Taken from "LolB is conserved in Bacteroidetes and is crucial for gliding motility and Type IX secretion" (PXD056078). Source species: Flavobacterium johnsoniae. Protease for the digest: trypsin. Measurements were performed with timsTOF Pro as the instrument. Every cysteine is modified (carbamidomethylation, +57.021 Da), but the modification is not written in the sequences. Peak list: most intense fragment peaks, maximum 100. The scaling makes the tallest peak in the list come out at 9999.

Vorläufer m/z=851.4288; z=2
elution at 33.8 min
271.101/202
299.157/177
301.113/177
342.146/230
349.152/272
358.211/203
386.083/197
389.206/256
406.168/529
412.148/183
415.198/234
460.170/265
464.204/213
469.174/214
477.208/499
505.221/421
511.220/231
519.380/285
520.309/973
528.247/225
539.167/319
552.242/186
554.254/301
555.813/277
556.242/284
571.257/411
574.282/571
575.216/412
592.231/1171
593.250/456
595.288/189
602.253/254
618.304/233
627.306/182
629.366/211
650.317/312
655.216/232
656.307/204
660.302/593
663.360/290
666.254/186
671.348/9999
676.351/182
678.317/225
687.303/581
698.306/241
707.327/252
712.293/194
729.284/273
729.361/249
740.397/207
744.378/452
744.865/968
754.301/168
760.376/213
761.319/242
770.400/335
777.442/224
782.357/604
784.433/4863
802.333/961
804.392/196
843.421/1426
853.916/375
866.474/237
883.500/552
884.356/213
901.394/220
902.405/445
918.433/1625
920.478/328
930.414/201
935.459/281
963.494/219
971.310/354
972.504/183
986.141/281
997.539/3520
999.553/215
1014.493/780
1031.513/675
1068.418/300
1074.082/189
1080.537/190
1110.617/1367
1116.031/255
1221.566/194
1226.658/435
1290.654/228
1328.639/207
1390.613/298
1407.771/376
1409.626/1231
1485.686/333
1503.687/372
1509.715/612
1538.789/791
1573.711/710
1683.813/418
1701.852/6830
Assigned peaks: 301.113 is int NAD; 406.168 is b3; 477.208 is b4; 555.813 is y10 2+; 575.216 is b5-NH3; 592.231 is b5; 671.348 is y6; 687.303 is b6-H2O; 784.433 is y7; 802.333 is b7-NH3; 866.474 is y8-NH3; 883.500 is y8; 901.394 is b8-NH3; 918.433 is b8; 997.539 is y9; 1014.493 is b9-NH3; 1031.513 is b9; 1110.617 is y10; 1509.715 is b14-H2O; 1538.789 is y14; 1701.852 is p
Proposed peptide: YQNADINVLPADNVR
Match confidence: secure, 99%
Modifications: none; Formula: C73H116N22O25; Theoretical neutral mass: 1700.8482 Da; Precursor mass error: -3.0 ppm; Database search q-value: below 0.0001; From protein: SusC-like TonB-dependent receptor (Fjoh_3945, A5FCW4); Location: 1105-1119; Organism: Flavobacterium johnsoniae; Precursor neutral mass: 1700.843 Da; Order taken from the database: Q2-N3, P10-R15